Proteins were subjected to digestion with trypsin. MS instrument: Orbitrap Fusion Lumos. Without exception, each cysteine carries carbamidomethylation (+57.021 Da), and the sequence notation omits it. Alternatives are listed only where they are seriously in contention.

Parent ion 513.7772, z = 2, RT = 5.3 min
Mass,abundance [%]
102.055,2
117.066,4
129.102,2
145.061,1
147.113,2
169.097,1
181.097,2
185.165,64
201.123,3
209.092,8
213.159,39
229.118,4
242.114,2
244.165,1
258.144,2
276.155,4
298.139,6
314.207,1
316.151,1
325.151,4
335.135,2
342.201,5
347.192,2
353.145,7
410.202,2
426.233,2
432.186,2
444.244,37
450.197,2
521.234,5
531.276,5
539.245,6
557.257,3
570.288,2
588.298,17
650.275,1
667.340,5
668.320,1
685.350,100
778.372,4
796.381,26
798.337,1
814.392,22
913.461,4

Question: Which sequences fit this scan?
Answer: LVEPGSPAEK (confidence 99%)

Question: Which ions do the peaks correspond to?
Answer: 102.055 -> E immonium; 117.066 -> internal GS-CO; 129.102 -> y1-H2O; 145.061 -> internal GS; 147.113 -> y1; 169.097 -> internal PA; 185.165 -> a2; 201.123 -> internal VE-CO; 213.159 -> b2; 229.118 -> internal VE; 242.114 -> internal PGS; 258.144 -> y2-H2O; 276.155 -> y2; 298.139 -> internal PAE; 314.207 -> a3; 342.201 -> b3; 347.192 -> y3; 410.202 -> internal PGSPA; 426.233 -> y4-H2O; 444.244 -> y4; 531.276 -> y5; 539.245 -> internal PGSPAE; 570.288 -> y6-H2O; 588.298 -> y6; 667.340 -> y7-H2O; 668.320 -> y7-NH3; 685.350 -> y7; 796.381 -> y8-H2O; 814.392 -> y8; 913.461 -> y9

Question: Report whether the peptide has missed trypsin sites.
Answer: No, none.

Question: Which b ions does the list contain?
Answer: b2 and b3.